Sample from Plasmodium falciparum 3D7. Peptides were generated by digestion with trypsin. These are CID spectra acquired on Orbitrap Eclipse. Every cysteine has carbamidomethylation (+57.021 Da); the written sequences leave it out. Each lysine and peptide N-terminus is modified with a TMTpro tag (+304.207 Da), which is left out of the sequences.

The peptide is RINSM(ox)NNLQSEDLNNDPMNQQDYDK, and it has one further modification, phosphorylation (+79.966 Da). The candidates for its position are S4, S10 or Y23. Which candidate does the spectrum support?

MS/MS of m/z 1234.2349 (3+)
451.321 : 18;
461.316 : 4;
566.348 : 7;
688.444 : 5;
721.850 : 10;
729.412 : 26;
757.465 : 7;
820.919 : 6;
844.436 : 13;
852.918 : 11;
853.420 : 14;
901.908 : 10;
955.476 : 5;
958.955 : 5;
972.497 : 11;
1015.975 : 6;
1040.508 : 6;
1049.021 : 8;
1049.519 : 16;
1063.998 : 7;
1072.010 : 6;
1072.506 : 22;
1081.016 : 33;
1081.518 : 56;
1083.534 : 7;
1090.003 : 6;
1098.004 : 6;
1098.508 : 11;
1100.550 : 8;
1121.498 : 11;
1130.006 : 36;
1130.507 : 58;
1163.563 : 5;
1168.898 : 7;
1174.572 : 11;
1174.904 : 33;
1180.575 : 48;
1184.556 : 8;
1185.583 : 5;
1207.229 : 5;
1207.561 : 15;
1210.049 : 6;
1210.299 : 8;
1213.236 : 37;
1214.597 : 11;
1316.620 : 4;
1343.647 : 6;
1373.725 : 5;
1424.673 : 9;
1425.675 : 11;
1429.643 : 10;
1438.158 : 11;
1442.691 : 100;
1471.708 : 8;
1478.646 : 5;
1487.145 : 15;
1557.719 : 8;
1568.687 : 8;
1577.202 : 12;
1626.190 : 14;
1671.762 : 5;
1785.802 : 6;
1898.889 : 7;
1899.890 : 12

The modification must be on S4, not on S10, to fit b8 at 1343.647 and b9 at 1471.708. The evidence from y3 at 729.412, b16 2+ at 1130.006 and y9 at 1442.691 fits S4 and not Y23. Result: site S4, RINS(ph)M(ox)NNLQSEDLNNDPMNQQDYDK.

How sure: very likely, 95%
Identified fragments:
ion	m/z
y1	451.321
y2	566.348
y3	729.412
y4	844.436
y5	972.497
y6	1100.550
y7	1214.597
y9	1442.691
y9 2+	721.850
y10	1557.719
y11	1671.762
y12	1785.802
y13	1898.889
b1	461.316
b3	688.444
b8	1343.647
b9	1471.708
b12 2+	901.908
b16 2+	1130.006
y5-NH3	955.476
y6-NH3	1083.534
y9-H2O	1424.673
y9-NH3	1425.675
b4-H3PO4	757.465
b6-H2O	1098.508
b9-H3PO4	1373.725
b12-H3PO4 2+	852.918
b16-H3PO4 2+	1081.016
b16-NH3 2+	1121.498
b12-H3PO4 2+ M+1	853.420
b16-H3PO4 2+ M+1	1081.518
b16 2+ M+1	1130.507
y13 M+1	1899.890